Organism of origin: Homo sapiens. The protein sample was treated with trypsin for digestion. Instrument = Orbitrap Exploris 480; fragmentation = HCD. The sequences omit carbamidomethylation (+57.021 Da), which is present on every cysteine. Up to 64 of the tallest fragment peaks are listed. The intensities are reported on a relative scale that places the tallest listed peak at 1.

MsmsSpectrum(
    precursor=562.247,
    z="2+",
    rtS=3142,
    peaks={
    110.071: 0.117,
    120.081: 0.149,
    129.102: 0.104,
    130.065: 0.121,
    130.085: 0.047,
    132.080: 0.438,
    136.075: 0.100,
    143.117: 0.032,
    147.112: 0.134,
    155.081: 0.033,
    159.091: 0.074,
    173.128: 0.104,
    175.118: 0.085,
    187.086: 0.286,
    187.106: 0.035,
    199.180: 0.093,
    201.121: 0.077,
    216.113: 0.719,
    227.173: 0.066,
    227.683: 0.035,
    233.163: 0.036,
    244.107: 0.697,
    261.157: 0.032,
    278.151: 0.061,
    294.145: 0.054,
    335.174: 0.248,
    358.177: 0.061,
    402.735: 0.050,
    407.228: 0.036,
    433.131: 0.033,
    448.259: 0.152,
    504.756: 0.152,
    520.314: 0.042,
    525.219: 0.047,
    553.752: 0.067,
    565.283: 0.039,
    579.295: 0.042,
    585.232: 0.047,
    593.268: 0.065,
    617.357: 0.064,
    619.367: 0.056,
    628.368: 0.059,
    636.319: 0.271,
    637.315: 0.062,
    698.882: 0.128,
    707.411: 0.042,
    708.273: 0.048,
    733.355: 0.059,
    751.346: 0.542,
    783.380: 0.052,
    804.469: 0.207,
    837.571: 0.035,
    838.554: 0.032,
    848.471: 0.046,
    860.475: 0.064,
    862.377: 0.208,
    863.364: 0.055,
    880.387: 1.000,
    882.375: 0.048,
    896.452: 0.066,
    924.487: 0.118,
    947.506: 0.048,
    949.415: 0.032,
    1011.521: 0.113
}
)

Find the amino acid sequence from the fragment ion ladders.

Given a precursor m/z of 562.247 and a charge of 2+, the neutral mass equals 1122.479 Da.

y-ion series, C-terminus onward, starting at 19.018 (water plus a proton):
y1 147.112: +128.094 = K
y2 278.151: +131.039 = M
y3 335.174: +57.023 = G
y4 448.259: +113.085 = L/I
y5 579.295: +131.036 = M
y6 636.319: +57.024 = G
y7 751.346: +115.027 = D
y8 880.387: +129.041 = E
From the final y ion to the whole peptide (MH+): 243.10 = a gap that could be D + Q, or E + N, or G + W

These steps get as far as {243.10}EDGMLGMK, leaving the gaps open. Each L may be isoleucine.

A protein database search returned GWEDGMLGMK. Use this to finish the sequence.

The gap of 243.10 is GW, calculated 243.101.
Calculated mass 1122.484 Da; observed 1122.479 Da.

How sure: 0.99
Interpreted peaks: y8 (880.387); a2 (216.113); b2 (244.107); y7 (751.346); y6 (636.319); y3 (335.174); y8-H2O (862.377); y4 (448.259); y1 (147.112); y1-H2O (129.102); imm(W) (159.091); y2 (278.151); y8-NH3 (863.364); y9-NH3++ (525.219); y1-NH3 (130.085); y5 (579.295)